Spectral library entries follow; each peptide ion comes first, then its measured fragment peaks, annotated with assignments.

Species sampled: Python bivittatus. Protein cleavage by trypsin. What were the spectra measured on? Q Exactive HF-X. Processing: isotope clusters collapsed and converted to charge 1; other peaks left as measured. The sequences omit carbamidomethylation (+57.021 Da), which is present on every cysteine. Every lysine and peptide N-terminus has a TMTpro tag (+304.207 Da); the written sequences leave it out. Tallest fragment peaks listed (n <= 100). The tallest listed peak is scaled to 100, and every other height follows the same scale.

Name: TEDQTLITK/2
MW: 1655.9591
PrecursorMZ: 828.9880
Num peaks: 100
110.07 2
136.08 1
158.09 3
173.09 1
173.15 3
175.12 7
179.17 2
201.09 2
230.17 21
232.18 5
233.18 10
242.15 1
248.19 2
276.22 2
305.16 2
305.21 15 intact tag
322.19 8
323.23 3
362.24 6
378.27 2 a1
388.29 7
389.25 2
406.26 8 b1
418.30 2
447.33 1
451.23 1
451.32 23 y1
468.28 1
475.32 3
507.31 1 a2
534.36 2 y2-H2O
535.30 4 b2
552.37 26 y2
562.35 1
576.37 2
580.36 4
650.33 21 b3
665.45 15 y3
696.31 1
705.41 3
709.41 2
750.40 2 a4
750.47 2
778.39 10 b4
778.54 8 y4
787.98 2
792.44 1
810.45 6
820.41 1
833.47 3
835.41 1
851.44 2 a5
861.43 3 b5-H2O
879.44 15 b5
879.58 6 y5
898.53 1
920.50 1
923.54 2
948.49 3
952.43 4
961.53 4
964.53 4 a6
974.51 5 b6-H2O
990.62 3 y6-NH3
992.52 21 b6
1007.64 7 y6
1051.60 2
1077.61 2 a7
1081.47 2
1105.61 20 b7
1122.67 3 y7
1162.64 1
1182.52 4
1188.64 3 b8-H2O
1192.63 1
1206.66 6 b8
1251.72 3 y8
1295.60 2
1335.66 1
1352.63 2
1352.76 3
1424.79 2
1427.69 2
1427.80 4
1428.67 1
1433.76 5
1436.77 10
1478.82 3
1479.66 1
1482.83 8
1483.69 13
1495.83 32
1500.71 93
1500.84 50
1528.70 4
1592.89 18
1612.94 4
1638.95 8
1656.83 63
1656.97 100 prec
Probability correct: 99%

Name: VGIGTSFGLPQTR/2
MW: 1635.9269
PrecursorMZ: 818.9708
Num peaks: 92
110.07 6
115.09 1
120.08 5 imm(F)
136.08 2
158.09 2 y1-NH3
175.12 12 y1
179.17 1
198.12 1
209.34 2
226.12 5
230.17 9
232.18 2
233.18 5
242.10 1
248.19 1
273.07 3
276.17 1 y2
294.69 1
304.16 4
305.21 12 intact tag
323.22 6
327.17 2 internal PQT
356.11 1
376.25 2
376.29 10 a1
388.29 3
402.10 1
404.28 17 b1
420.11 4
420.24 3
427.15 2
441.25 1
451.32 10
461.30 9 b2
467.22 1
475.32 1
484.25 10 y4-NH3
491.14 3
501.28 10 y4
508.34 1
533.33 1
534.36 2
546.39 4 a3
574.39 6 b3
588.38 8
614.36 1 y5
631.41 2 b4
647.44 1
671.38 4 y6
675.34 1
701.46 4
732.46 2 b5
749.40 3
759.29 2
801.48 1 b6-H2O
814.55 2
823.29 3
824.49 1
863.39 1
905.49 3 y8
926.44 2
947.52 3
948.54 1 b7-H2O
966.56 1 b7
999.63 1
1006.53 3 y9
1023.58 8 b8
1063.55 12 y10
1108.67 2 a9
1136.66 7 b9
1164.56 1
1176.64 3 y11
1190.65 1
1233.66 23 y12
1332.73 4
1404.76 3
1407.77 4
1411.74 3
1415.76 5
1432.77 1
1436.78 3
1458.78 5
1463.79 8
1475.80 43
1480.81 81
1504.80 2
1508.80 5
1554.87 1
1572.88 7
1592.91 2
1618.92 3
1636.94 100 prec
Probability correct: 99%

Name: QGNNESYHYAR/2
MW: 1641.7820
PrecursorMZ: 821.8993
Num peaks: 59
110.07 6 imm(H)
112.09 1 imm(R-NH3)
121.67 1
136.08 2 imm(Y)
166.22 1
168.15 1
175.12 10 y1
210.25 8
210.26 2
213.36 1
219.62 1
230.17 5
233.18 2
246.16 2 y2
248.19 1
255.03 1
301.13 3
305.21 4 intact tag
342.67 1
405.28 3 a1
409.22 1 y3
420.24 1
433.27 7 b1
486.25 1
507.67 1
529.25 2 y4-NH3
540.76 1
546.28 4 y4
603.80 2
604.34 2 b3
699.32 3 b9^2
709.34 2 y5
743.86 1
792.38 2
796.37 9 y6
804.88 2
806.89 1
847.42 4 b5
925.41 1 y7
934.45 3 b6
954.51 1
1039.46 3 y8
1097.52 9 b7
1136.47 1 y9-NH3
1210.52 12 y10
1234.58 10 b8
1338.58 3
1369.64 1
1410.61 4
1413.62 3
1464.62 15
1469.64 23
1481.65 73
1485.66 100
1488.54 2
1509.63 1
1511.65 7
1625.76 8
1642.79 95 prec
Probability correct: 99%

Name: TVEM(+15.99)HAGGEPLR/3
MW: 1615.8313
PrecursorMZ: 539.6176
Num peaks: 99
110.07 100 imm(H)
112.09 1 imm(R-NH3)
115.09 1
116.07 2
157.11 1 y1-H2O
158.09 5 y1-NH3
159.08 1
166.06 1
167.09 1
175.12 28 y1
181.11 3 internal HA-CO
183.15 3 internal PL-CO
186.09 1 internal AGG
193.11 4
204.08 1
209.10 5 internal HA
209.73 1
209.74 2
210.16 1
210.17 3
211.14 3 internal PL
213.09 2
221.10 6
227.10 1 internal EP
228.17 2
230.17 1
246.16 6
257.11 2 internal M(+15.99)H-CO
271.18 2 y2-NH3
277.09 3 internal EM(+15.99)
285.10 2 internal M(+15.99)H
305.21 3 intact tag
317.69 1
323.23 2
325.22 2
359.21 2
362.24 1
368.23 18 y3-NH3
378.27 1 a1
385.26 28 y3
388.25 2
405.74 1
406.26 14 b1
409.72 1 y8-H2O^2
451.32 1
452.19 2
461.31 1
477.34 5 a2
487.32 3 b2-H2O
489.61 1
491.77 2
505.33 21 b2
512.28 1
520.28 1
523.77 1 b7^2
535.23 1
570.80 2
571.32 9 y5
602.80 1
606.38 7 a3
611.31 1 y6-NH3
628.34 81 y6
634.37 55 b3
651.40 1
682.35 4 y7-NH3
689.42 2
691.39 1
698.36 2
699.38 85 y7
699.86 1
709.36 1
717.41 42 b4-CH4SO
758.33 2
781.41 26 b4
808.46 3
819.41 1 y8-NH3
826.47 13
832.38 2
833.38 5
836.44 33 y8
854.47 12 b5-CH4SO
884.44 2
890.47 11 a5
900.39 1
902.45 2
918.47 13 b5
925.51 5 b6-CH4SO
989.50 3 b6
1048.52 7 y10-CH4SO
1078.53 8
1078.60 2
1103.55 2 b8
1147.58 5 y11-CH4SO
1168.59 6 b9-CH4SO
1232.59 5 b9
1265.65 1 b10-CH4SO
1392.70 6
1552.84 21
1616.84 3 prec
Probability correct: 99%

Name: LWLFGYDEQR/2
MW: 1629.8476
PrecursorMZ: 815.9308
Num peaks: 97
110.07 12
112.09 2 imm(R-NH3)
115.09 1
116.07 2
120.08 12 imm(F)
136.08 7 imm(Y)
156.08 2
157.11 1 y1-H2O
158.09 4 y1-NH3
159.09 2 imm(W)
173.15 1
175.12 18 y1
175.16 1
179.17 2
205.10 1 internal FG
209.35 1
226.12 1
230.17 12
232.18 3
233.18 6
239.11 1
240.10 1
245.08 2 internal DE
248.19 1
268.14 2
269.12 2
285.17 1 y2-H2O
286.15 5 y2-NH3
300.17 2 internal WL
303.18 30 y2
304.23 2
305.21 17 intact tag
323.22 5
336.12 2 internal GYD
380.16 1
388.29 3
390.30 16 a1
392.25 2
397.18 1
414.21 3 y3-H2O
415.19 1 y3-NH3
417.29 1
418.30 38 b1
432.22 32 y3
451.32 6
483.19 2 internal FGYD
505.33 1
508.34 7
530.22 3 y4-NH3
531.38 5
547.25 3 y4
562.35 1
574.35 2
576.38 4 a2
602.42 10
604.38 15 b2
655.41 5
689.47 2 a3
695.39 1
710.31 2 y5
717.46 15 b3
721.50 1
749.49 7
750.30 1 y6-NH3
766.44 1
767.33 9 y6
824.43 2
836.53 2 a4
864.53 6 b4
897.37 2 y7-NH3
914.40 12 y7
921.55 6 b5
939.46 1
996.48 5
1027.48 10 y8
1056.62 1 a6
1084.62 2 b6
1133.54 4
1196.54 2 y9-NH3
1199.64 7 b7
1213.56 23 y9
1234.59 2
1326.65 6
1328.69 3 b8
1347.66 1
1383.67 1
1398.68 4
1401.69 6
1452.69 7
1457.71 12
1469.72 54
1474.73 100
1498.71 2
1500.72 1
1502.73 6
1612.84 3
1630.85 73 prec
Probability correct: 99%

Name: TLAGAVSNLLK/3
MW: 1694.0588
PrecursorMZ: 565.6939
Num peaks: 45
157.06 1
169.10 3 internal VS-H2O
183.11 1
187.11 3 internal VS
199.18 1
200.14 4 internal NL-CO
202.08 10 internal SN
228.13 2 internal NL
230.17 4
233.18 2
240.13 1
270.14 5
283.14 1 internal VSN-H2O
297.16 2 internal SNL-H2O
301.15 1 internal VSN
305.21 4 intact tag
315.17 5 internal SNL
383.23 3
388.29 3
406.26 5 b1
450.32 2
451.32 62 y1
461.30 1
501.33 1 b2-H2O
519.35 9 b2
563.40 1
590.38 19 b3
646.40 1
647.40 55 b4
677.49 8 y3
690.45 9 a5
717.44 2
718.44 100 b5
774.50 1 y4-NH3
789.52 3 a6
791.53 4 y4
817.51 19 b6
861.54 4 y5-NH3
878.56 5 y5
886.53 13 b7-H2O
904.54 11 b7
990.59 1 a8
1000.57 3 b8-H2O
1018.58 9 b8
1131.67 10 b9
Probability correct: 99%